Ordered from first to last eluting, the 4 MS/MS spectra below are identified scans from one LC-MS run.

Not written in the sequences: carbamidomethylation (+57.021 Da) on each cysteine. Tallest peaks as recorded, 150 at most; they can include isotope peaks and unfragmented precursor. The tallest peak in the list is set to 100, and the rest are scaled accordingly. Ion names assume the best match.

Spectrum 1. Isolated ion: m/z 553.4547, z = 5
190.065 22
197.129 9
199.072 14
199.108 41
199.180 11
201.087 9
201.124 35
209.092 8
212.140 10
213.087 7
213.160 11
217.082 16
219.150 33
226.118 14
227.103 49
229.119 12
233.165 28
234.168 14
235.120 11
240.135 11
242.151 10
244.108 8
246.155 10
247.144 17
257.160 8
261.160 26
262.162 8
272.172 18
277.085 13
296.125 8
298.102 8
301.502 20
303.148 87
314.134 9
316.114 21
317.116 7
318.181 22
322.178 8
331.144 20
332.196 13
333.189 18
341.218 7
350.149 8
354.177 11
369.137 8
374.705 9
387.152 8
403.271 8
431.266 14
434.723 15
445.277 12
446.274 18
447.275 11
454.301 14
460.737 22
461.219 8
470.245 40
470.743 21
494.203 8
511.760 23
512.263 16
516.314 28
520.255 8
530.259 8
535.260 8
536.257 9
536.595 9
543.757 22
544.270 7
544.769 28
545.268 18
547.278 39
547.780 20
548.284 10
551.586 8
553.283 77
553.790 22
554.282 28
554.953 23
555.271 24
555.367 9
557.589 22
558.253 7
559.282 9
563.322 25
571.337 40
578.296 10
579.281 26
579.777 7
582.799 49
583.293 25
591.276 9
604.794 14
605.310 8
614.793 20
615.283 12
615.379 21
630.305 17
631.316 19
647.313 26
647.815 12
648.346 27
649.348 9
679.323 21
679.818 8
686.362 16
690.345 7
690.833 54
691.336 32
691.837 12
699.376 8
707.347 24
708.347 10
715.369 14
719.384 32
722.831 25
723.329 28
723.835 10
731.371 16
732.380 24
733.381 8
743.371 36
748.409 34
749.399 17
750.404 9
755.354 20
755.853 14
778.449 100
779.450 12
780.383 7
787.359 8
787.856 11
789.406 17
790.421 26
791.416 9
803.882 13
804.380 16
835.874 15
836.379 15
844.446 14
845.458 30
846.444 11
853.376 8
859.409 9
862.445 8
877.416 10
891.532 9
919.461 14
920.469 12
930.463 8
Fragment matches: 434.723 (y7++), 470.245 (y8++), 543.757 (y9++), 579.281 (y10++), 614.793 (y11++), 679.323 (y12++), 722.831 (y13++), 787.359 (y14++), 835.874 (y15++), 557.589 (y15+++), 247.144 (b2), 318.181 (b3), 431.266 (b4), 578.296 (b5), 707.347 (b6), 780.383 (y6-NH3), 511.760 (y9-CH4SO++), 547.278 (y10-CH4SO++), 582.799 (y11-CH4SO++), 647.313 (y12-CH4SO++), 690.833 (y13-CH4SO++), 755.354 (y14-CH4SO++), 803.882 (y15-CH4SO++), 219.150 (a2), 403.271 (a4), 470.743 (y8++ isotope), 512.263 (y9-CH4SO++ isotope), 547.780 (y10-CH4SO++ isotope), 548.284 (y10-CH4SO++ 2nd isotope), 647.815 (y12-CH4SO++ isotope), 691.336 (y13-CH4SO++ isotope), 691.837 (y13-CH4SO++ 2nd isotope), 708.347 (b6 isotope), 723.329 (y13++ isotope), 723.835 (y13++ 2nd isotope), 755.853 (y14-CH4SO++ isotope), 787.856 (y14++ isotope), 804.380 (y15-CH4SO++ isotope), 836.379 (y15++ isotope)
Call: FVALM[+15.9949]EAGEEPESEAAM[+15.9949]AAAEEHRR
Certainty: very high
Also possible: none found
Bonds covered: 14 of 24

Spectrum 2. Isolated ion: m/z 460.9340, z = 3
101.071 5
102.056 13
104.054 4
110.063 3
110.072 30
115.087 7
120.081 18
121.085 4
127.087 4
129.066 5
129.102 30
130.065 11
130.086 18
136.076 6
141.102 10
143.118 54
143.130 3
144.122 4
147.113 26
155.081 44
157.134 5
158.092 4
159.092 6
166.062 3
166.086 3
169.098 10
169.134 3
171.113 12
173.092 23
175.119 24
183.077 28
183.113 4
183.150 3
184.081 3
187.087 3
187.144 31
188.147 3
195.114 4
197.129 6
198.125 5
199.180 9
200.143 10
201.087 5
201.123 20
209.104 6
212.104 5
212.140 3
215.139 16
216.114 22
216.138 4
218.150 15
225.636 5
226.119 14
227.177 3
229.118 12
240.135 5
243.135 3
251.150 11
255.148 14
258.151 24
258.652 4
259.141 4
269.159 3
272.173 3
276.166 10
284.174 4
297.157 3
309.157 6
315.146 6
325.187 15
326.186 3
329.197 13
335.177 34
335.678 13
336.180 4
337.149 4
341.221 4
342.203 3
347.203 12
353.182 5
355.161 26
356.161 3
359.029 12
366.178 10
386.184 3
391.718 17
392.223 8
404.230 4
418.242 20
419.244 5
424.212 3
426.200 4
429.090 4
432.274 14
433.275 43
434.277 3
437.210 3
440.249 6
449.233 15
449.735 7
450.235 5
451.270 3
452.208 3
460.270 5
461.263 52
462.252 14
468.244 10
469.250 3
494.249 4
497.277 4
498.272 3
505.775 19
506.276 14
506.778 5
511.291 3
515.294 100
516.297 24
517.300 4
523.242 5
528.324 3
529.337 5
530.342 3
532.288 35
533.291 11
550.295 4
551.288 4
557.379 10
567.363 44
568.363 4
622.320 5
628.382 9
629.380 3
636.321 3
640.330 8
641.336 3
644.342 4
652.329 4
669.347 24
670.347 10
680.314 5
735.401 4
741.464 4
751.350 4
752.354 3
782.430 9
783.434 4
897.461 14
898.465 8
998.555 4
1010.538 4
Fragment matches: 175.119 (y1), 276.166 (y2), 347.203 (y3), 418.242 (y4), 515.294 (y5), 258.151 (y5++), 628.382 (y6), 741.464 (y7), 998.555 (y10), 215.139 (b2), 440.249 (b5), 511.291 (b6), 640.330 (b7), 158.092 (y1-NH3), 259.141 (y2-NH3), 329.197 (y3-H2O), 497.277 (y5-H2O), 498.272 (y5-NH3), 197.129 (b2-H2O), 622.320 (b7-H2O), 735.401 (b8-H2O), 187.144 (a2), 226.119 (int(APG)), 240.135 (int(PAA)), 297.157 (int(APGA)), 355.161 (int(PGAE)), 468.244 (int(PGAEL)), 102.056 (immonium E), 188.147 (a2 isotope), 258.652 (y5++ isotope), 356.161 (int(PGAE) isotope), 419.244 (y4 isotope), 469.250 (int(PGAEL) isotope), 516.297 (y5 isotope), 517.300 (y5 2nd isotope), 641.336 (b7 isotope)
Call: TLAPGAELLPAATR
Certainty: very high
Also possible: none found
Bonds covered: 11 of 13
Looks chimeric with: EAGLIDLHAGWAK (3+), giving 147.113 (y1), 201.087 (b2), 218.150 (y2), 404.230 (y3), 532.288 (y5), 669.347 (y6), 782.430 (y7), 897.461 (y8), 1010.538 (y9)

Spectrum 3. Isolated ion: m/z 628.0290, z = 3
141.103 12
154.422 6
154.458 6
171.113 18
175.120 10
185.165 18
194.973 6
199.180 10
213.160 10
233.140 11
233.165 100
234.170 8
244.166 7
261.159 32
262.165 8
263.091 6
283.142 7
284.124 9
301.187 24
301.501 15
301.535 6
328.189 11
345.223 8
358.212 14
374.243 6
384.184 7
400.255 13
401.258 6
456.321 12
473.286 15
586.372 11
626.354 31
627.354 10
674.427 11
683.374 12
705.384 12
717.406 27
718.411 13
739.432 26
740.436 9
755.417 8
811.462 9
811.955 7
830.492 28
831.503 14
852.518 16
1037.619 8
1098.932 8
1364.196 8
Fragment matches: 175.120 (y1), 345.223 (y3), 473.286 (y4), 586.372 (y5), 717.406 (y6), 830.492 (y7), 171.113 (b2), 718.411 (y6 isotope), 831.503 (y7 isotope)
Call: VAVNATPANTLLMLQAVR
Certainty: high
Also possible: none found
Bonds covered: 7 of 17
Protein's organism: Streptomyces peucetius

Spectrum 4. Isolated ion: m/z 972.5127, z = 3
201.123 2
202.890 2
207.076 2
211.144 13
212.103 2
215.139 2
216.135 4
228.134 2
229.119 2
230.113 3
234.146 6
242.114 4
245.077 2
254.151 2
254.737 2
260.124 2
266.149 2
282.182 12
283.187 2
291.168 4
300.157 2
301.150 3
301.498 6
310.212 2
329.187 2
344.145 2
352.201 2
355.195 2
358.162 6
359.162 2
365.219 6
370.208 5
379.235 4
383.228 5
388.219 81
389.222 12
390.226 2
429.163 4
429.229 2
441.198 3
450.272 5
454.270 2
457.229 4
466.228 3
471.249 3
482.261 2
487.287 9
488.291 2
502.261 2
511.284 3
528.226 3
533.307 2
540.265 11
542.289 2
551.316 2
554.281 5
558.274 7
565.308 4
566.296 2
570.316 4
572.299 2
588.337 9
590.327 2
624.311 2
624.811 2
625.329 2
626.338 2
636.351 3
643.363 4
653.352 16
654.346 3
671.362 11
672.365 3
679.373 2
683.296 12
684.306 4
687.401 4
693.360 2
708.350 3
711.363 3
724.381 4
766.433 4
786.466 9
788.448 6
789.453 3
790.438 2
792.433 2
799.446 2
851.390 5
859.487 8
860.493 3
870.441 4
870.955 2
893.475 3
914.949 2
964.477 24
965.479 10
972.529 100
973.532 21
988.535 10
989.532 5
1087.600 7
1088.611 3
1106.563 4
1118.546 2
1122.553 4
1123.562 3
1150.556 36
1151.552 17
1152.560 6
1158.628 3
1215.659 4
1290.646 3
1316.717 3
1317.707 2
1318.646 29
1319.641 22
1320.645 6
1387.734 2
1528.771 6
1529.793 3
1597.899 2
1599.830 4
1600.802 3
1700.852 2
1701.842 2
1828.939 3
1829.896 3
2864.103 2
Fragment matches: 234.146 (y2), 291.168 (y3), 388.219 (y4), 487.287 (y5), 588.337 (y6), 687.401 (y7), 788.448 (y8), 859.487 (y9), 988.535 (y10), 1087.600 (y11), 1158.628 (y12), 1215.659 (y13), 1316.717 (y14), 1387.734 (y15), 1597.899 (y17), 799.446 (y17++), 683.296 (b6), 851.390 (b8), 964.477 (b9), 1150.556 (b10), 624.311 (b11++), 1318.646 (b12), 708.350 (b13++), 1528.771 (b14), 1599.830 (b15), 1700.852 (b16), 1828.939 (b18), 914.949 (b18++), 216.135 (y2-H2O), 370.208 (y4-H2O), 570.316 (y6-H2O), 790.438 (y17-H2O++), 429.163 (b4-H2O), 528.226 (b5-H2O), 870.441 (b17-H2O++), 1122.553 (a10), 1290.646 (a12), 201.123 (int(TV)), 211.144 (int(PL)), 212.103 (int(ATG-H2O)), 228.134 (int(GAV)), 229.119 (int(VE)), 230.113 (int(ATG)), 242.114 (int(PGS)), 254.151 (int(VPG)), 266.149 (int(PAP)), 282.182 (int(PAL)), 300.157 (int(AVE)), 301.150 (int(ATGA)), 355.195 (int(TVPG)), 379.235 (int(PAPL)), 383.228 (int(PLAT)), 450.272 (int(PAPLA)), 511.284 (int(PLATGA)), 551.316 (int(PAPLAT)), 636.351 (int(PALWPA)), 283.187 (int(PAL) isotope), 389.222 (y4 isotope), 390.226 (y4 2nd isotope), 488.291 (y5 isotope), 624.811 (b11++ isotope), 789.453 (y8 isotope), 860.493 (y9 isotope), 965.479 (b9 isotope), 989.532 (y10 isotope), 1088.611 (y11 isotope), 1123.562 (a10 isotope), 1151.552 (b10 isotope), 1152.560 (b10 2nd isotope), 1319.641 (b12 isotope), 1320.645 (b12 2nd isotope), 1701.842 (b16 isotope)
Call: [+42.0106]-TESSVHPALWPAPLATGAVEATVTVPGSK
Certainty: very high
Also possible: none found
Bonds covered: 21 of 28

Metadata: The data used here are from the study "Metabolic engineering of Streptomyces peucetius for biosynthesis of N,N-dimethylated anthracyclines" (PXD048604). The sample was taken from Streptomyces peucetius subsp. caesius. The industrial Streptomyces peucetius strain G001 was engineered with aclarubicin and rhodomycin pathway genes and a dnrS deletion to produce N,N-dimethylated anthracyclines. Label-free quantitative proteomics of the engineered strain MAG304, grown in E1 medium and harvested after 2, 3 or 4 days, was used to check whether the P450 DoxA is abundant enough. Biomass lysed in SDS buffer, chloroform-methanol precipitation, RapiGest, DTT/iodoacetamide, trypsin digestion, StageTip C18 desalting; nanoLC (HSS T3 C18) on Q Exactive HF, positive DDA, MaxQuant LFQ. Proteolysis: trypsin. Instrument = Q Exactive HF; fragmentation = HCD.